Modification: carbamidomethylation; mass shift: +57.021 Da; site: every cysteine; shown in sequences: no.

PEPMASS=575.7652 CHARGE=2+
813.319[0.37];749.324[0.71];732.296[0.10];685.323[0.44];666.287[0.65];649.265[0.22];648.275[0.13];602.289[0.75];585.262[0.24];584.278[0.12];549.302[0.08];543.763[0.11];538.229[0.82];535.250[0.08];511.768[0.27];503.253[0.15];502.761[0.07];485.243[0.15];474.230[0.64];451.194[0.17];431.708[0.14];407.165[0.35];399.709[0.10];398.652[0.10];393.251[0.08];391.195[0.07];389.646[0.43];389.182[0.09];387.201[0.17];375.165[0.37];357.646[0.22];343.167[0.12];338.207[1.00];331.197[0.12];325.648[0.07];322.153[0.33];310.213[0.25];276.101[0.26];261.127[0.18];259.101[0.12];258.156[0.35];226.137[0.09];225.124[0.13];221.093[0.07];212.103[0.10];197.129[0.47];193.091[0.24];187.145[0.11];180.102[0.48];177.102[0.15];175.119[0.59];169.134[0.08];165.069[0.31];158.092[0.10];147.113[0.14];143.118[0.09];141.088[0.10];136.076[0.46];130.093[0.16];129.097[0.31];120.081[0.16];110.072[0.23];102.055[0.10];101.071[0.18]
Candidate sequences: {"(pyro)-QLIM(ox)QSEM(ox)R": "very high"}
Mods: cyclisation to pyroglutamate on the N-terminus, oxidation on M4 and oxidation on M8
Molecular formula: C46H79N13O17S2
Explained intensity: 58%
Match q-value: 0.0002
Protein: Plasminogen receptor (KT) (PLGRKT, Q9HBL7)
Taxon: Homo sapiens
Order not shown by the fragments: Q1-L2
Ion assignments:
813.319[0.37] y6;749.324[0.71] y6-CH4SO;732.296[0.10] ?;685.323[0.44] ?;666.287[0.65] y5;649.265[0.22] y5-NH3;648.275[0.13] y5-H2O;602.289[0.75] y5-CH4SO;585.262[0.24] ?;584.278[0.12] ?;549.302[0.08] b5-CH4SO;543.763[0.11] precursor-CH4SO(2+);538.229[0.82] y4;535.250[0.08] ?;511.768[0.27] ?;503.253[0.15] ?;502.761[0.07] ?;485.243[0.15] b4;474.230[0.64] y4-CH4SO;451.194[0.17] y3;431.708[0.14] ?;407.165[0.35] y6(2+);399.709[0.10] ?;398.652[0.10] y6-NH3(2+);393.251[0.08] ?;391.195[0.07] ?;389.646[0.43] ?;389.182[0.09] int(IM(ox)Q);387.201[0.17] y3-CH4SO;375.165[0.37] y6-CH4SO(2+);357.646[0.22] ?;343.167[0.12] ?;338.207[1.00] b3;331.197[0.12] ?;325.648[0.07] ?;322.153[0.33] y2;310.213[0.25] a3;276.101[0.26] ?;261.127[0.18] ?;259.101[0.12] ?;258.156[0.35] y2-CH4SO;226.137[0.09] ?;225.124[0.13] b2;221.093[0.07] ?;212.103[0.10] ?;197.129[0.47] a2;193.091[0.24] ?;187.145[0.11] ?;180.102[0.48] ?;177.102[0.15] ?;175.119[0.59] y1;169.134[0.08] ?;165.069[0.31] ?;158.092[0.10] y1-NH3;147.113[0.14] ?;143.118[0.09] ?;141.088[0.10] ?;136.076[0.46] ?;130.093[0.16] ?;129.097[0.31] ?;120.081[0.16] ?;110.072[0.23] ?;102.055[0.10] E immonium;101.071[0.18] Q immonium

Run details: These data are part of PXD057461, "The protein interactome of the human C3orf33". The biological material was derived from Homo sapiens. The proteins underwent trypsin digestion. The instrument used was Q Exactive.